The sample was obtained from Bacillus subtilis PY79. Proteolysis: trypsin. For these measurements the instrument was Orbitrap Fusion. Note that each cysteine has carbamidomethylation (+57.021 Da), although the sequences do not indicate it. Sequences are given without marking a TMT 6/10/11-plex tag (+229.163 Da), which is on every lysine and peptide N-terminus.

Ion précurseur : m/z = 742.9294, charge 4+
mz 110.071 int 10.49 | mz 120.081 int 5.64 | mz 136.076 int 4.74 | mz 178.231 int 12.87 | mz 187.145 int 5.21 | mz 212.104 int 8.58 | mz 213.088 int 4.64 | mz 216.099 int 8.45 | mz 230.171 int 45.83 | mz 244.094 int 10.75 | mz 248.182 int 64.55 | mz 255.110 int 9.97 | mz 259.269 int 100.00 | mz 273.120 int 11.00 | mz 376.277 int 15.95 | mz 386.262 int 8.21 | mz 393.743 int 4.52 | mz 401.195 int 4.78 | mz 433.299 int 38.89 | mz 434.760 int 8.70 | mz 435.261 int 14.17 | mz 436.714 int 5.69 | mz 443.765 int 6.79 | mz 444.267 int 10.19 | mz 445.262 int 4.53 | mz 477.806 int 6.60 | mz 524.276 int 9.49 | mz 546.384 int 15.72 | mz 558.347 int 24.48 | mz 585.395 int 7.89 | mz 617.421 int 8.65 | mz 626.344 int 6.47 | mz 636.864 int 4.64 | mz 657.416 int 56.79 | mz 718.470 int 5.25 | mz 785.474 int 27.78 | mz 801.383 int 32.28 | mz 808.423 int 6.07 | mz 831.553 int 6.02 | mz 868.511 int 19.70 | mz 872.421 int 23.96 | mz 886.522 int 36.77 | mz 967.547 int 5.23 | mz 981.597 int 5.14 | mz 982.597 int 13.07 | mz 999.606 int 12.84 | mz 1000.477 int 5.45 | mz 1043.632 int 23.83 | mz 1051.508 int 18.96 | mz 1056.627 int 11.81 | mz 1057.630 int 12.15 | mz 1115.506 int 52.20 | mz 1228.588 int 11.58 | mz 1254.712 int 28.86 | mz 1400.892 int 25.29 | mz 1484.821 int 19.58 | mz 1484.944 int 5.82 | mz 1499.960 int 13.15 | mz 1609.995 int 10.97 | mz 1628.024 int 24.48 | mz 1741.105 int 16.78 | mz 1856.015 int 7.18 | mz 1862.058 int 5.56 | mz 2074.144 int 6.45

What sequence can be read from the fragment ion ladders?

The neutral mass of the precursor (m/z 742.9294, 4+) is 2967.688 Da.

y ions: C-terminus first, starting mass water plus a proton (19.018):
y1 376.277: +357.259 = K(+229.16)
y2 433.299: +57.022 = G
y3 546.384: +113.085 = L/I
y4 617.421: +71.037 = A
y5 718.470: +101.049 = T
y6 831.553: +113.083 = L/I
y8 1043.632: +212.079 = a gap that could be D + P
y9 1400.892: +357.260 = K(+229.16)
y10 1499.960: +99.068 = V
y11 1628.024: +128.064 = Q
y12 1741.105: +113.081 = L/I
From the last y ion up to MH+: 1227.59 = a stretch of undetermined residues

We read the b series from the N-terminus, starting from a proton (1.007):
b2 524.276: +523.269 = a gap that could be F + M(+15.99), or M + Y, after taking off the terminal +229.16
b? 801.383: +277.107 = a gap that could be N + Y
b? 872.421: +71.038 = A
b? 1000.477: +128.056 = Q
b? 1115.506: +115.029 = D
b? 1228.588: +113.082 = L/I

These steps get as far as <gap 523.269><gap 277.107>AQDLLQVK<gap 212.079>LTALGK, leaving the gaps open. Leu and Ile weigh the same, so both are written L.

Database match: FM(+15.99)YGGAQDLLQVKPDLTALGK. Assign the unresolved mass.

523.269 = (+229.16)-FM(+15.99) (calculated 523.267)
277.107 = YGG (calculated 277.106)
212.079 = PD (calculated 212.080)
Calculated mass 2967.671 Da; observed 2967.688 Da.

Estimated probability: 90%
Labelled peaks: imm(F) 120.081; imm(Y) 136.076; cleaved tag 230.171; y1 376.277; y2 433.299; b2 524.276; y3 546.384; int QVK 585.395; y4 617.421; y5 718.470; b5 801.383; b6-CH4SO 808.423; y6 831.553; b6 872.421; b7 1000.477; y8 1043.632; b8-CH4SO 1051.508; b8 1115.506; b9 1228.588; y9 1400.892; y10 1499.960; y11 1628.024; y12 1741.105; b13-CH4SO 1862.058; b15-CH4SO 2074.144